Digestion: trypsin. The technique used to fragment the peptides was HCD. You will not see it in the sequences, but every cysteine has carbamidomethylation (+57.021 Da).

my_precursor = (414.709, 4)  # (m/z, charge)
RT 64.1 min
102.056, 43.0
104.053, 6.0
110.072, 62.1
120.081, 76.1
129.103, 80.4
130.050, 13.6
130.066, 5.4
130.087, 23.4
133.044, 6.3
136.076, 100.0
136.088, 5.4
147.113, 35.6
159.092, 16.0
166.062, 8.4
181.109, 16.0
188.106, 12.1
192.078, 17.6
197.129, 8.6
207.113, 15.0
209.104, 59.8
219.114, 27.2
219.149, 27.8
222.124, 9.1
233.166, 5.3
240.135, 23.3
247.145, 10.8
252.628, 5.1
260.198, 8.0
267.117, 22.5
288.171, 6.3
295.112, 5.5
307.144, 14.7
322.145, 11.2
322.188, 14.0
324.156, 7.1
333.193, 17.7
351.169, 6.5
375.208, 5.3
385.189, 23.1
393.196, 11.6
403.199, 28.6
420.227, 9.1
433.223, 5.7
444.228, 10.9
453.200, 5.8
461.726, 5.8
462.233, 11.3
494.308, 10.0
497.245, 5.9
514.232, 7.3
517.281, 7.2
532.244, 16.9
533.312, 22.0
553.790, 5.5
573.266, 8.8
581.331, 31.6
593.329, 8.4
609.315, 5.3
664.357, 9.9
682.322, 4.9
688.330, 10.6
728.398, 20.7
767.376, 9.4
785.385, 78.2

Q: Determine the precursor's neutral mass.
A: 1654.807 Da, which is the difference m/z − 1.00728 multiplied by 4.

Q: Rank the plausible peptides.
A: EKYELAHPPEEWK
Assignment confidence: 99%
Not ruled out: none in contention

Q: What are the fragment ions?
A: a1 at 102.056, H immonium at 110.072, y1-H2O at 129.103, y1-NH3 at 130.087, Y immonium at 136.076, y1 at 147.113, W immonium at 159.092, int. AH-CO at 181.109, int. AH at 209.104, b2-H2O at 240.135, b4-NH3++ at 267.117, int. LAH at 322.188, int. PPE at 324.156, y2 at 333.193, y6++ at 393.196, b3-H2O at 403.199, y3-H2O at 444.228, int. PPEE at 453.200, y7++ at 461.726, y3 at 462.233, y8++ at 497.245, b4-H2O at 532.244, y9++ at 553.790, y4-H2O at 573.266, y5 at 688.330, y6-H2O at 767.376, y6 at 785.385

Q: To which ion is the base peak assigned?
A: The peak at m/z 136.076 is Y immonium: the immonium ion of tyrosine.

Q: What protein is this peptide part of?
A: Focal adhesion kinase 1 (PTK2, Q05397), residues 109 to 121.

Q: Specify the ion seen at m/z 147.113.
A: m/z 147.113, ion y1, the last residue (K), charge 1+.